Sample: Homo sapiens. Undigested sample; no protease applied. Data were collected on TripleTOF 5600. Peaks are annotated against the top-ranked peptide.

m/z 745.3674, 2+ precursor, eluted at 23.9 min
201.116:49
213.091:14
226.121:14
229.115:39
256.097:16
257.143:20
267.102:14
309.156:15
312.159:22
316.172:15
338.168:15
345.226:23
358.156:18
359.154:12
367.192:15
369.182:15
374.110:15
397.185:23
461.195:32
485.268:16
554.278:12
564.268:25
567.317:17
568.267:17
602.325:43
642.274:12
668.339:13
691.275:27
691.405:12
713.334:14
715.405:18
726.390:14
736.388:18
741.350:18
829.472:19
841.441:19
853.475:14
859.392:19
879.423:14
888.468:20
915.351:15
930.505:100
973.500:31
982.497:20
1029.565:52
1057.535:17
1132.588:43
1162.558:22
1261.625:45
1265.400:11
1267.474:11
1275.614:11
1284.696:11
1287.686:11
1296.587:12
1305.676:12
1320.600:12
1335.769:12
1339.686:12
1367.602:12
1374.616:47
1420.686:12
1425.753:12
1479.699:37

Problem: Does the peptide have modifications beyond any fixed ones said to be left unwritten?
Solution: No.

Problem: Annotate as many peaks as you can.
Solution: 345.226 y3, 602.325 y5, 715.405 y6, 829.472 y7, 930.505 y8, 1029.565 y9, 1132.588 y10, 1261.625 y11, 229.115 b2, 358.156 b3, 201.116 a2, 736.388 prec-H2O(2+)

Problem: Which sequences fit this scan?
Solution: DLECVTNLQEVAR
How sure: very strong, 99%
Close rivals: n/a

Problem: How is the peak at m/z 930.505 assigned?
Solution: m/z 930.505 is y8: the last 8 residues (TNLQEVAR), charge 1+.

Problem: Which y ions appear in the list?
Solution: y3, y5, y6, y7, y8, y9, y10 and y11.

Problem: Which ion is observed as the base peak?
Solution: You are looking at y8 at m/z 930.505, which corresponds to the last 8 residues (TNLQEVAR), charge 1+.